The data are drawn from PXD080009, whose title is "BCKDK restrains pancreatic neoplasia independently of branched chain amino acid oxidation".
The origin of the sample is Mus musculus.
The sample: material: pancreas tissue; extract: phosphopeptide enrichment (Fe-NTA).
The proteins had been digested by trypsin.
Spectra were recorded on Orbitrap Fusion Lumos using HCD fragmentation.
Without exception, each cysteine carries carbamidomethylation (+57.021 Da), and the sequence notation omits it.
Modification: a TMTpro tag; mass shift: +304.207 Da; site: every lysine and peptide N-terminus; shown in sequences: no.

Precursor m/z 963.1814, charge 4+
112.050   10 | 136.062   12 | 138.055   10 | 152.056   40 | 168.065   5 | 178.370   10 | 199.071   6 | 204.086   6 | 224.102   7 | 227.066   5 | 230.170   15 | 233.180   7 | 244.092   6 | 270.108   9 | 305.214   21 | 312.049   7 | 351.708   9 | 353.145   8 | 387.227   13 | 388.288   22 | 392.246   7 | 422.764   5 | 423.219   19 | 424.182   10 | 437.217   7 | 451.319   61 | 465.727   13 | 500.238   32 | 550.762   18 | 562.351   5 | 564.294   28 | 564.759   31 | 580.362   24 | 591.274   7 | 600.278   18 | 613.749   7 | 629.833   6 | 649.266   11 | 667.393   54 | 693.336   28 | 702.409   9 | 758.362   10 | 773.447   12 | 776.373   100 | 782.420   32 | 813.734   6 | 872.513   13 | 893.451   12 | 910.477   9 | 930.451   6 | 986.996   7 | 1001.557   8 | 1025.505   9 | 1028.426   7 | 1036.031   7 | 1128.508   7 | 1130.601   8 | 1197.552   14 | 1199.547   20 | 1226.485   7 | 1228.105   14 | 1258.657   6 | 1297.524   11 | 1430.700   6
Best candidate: SGDET[Phospho]PGS[Phospho]EAPGDKAVEEQGDDQDSEK (very strong)
PTMs: phosphorylation on T5 and phosphorylation on S8
Calculated mass: 3848.6972 Da
Error: -0.2 ppm
Bonds covered: 12 of 26
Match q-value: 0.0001
From protein: Heterogeneous nuclear ribonucleoprotein U-like protein 2 (Hnrnpul2, Q00PI9)
Organism: Mus musculus
Measured neutral mass: 3848.696 Da
Marked peaks: 244.092 [int DQ], 270.108 [int PGD], 305.214 [intact tag], 392.246 [b1], 451.319 [y1], 562.351 [y2-18], 564.294 [b3], 580.362 [y2], 667.393 [y3], 693.336 [b4], 702.409 [int PGDK], 773.447 [int PGDKA], 776.373 [b5-98], 782.420 [y4], 872.513 [int PGDKAV], 893.451 [y5-17], 910.477 [y5], 930.451 [b7-98], 1025.505 [y6], 1028.426 [b7], 1197.552 [y8], 1226.485 [b9-98], 1228.105 [y17^2], 1297.524 [b10-98]